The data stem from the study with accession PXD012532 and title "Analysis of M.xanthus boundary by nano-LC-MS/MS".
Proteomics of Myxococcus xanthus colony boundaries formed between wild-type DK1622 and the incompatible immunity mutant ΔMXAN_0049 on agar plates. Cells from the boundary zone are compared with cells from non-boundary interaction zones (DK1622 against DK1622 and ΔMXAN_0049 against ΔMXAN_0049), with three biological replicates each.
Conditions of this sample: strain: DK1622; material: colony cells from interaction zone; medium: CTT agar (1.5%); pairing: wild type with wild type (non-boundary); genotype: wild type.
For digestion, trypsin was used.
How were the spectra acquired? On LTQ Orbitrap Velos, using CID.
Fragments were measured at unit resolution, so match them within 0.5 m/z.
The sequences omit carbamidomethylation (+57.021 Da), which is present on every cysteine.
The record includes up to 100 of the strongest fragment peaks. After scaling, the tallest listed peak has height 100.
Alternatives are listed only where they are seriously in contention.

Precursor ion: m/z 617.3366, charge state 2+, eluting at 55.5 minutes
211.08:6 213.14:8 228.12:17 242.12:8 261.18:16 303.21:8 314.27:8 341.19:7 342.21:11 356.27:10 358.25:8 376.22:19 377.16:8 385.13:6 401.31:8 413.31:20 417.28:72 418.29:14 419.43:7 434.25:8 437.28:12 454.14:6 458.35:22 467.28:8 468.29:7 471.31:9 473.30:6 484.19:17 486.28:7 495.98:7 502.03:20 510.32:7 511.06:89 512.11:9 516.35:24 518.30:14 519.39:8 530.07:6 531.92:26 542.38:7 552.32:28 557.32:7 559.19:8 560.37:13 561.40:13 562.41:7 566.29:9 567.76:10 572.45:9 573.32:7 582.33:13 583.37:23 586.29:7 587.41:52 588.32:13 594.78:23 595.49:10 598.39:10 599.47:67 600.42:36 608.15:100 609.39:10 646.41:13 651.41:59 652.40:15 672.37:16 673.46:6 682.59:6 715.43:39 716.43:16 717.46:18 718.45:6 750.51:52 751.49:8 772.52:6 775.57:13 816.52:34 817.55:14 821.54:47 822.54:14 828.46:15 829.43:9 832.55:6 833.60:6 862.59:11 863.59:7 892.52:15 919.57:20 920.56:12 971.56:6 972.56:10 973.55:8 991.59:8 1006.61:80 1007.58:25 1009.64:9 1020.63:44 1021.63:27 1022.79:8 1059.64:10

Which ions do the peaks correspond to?
b2-NH3 = 211.08, b2 = 228.12, a3 = 314.27, b3 = 342.21, b4 = 413.31, y3 = 437.28, b5-NH3 = 467.28, y4 = 552.32, b6 = 583.37, precursor-H2O^2 = 608.15, y5 = 651.41, y5+i = 652.40, b7 = 682.59, y6 = 750.51, y6+i = 751.49, y7 = 821.54, y7+i = 822.54, y8 = 892.52, y9 = 1006.61, y9+i = 1007.58, b10 = 1059.64

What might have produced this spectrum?
VQNAAVVDYVR, 99%

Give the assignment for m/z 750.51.
The ion y6 accounts for m/z 750.51: the last 6 residues (VVDYVR), charge 1+.

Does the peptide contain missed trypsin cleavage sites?
Zero missed sites.

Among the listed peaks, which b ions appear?
b2, b3, b4, b6, b7 and b10.

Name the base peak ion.
The peak at m/z 608.15 comes from precursor-H2O^2, that is, the whole peptide after loss of water.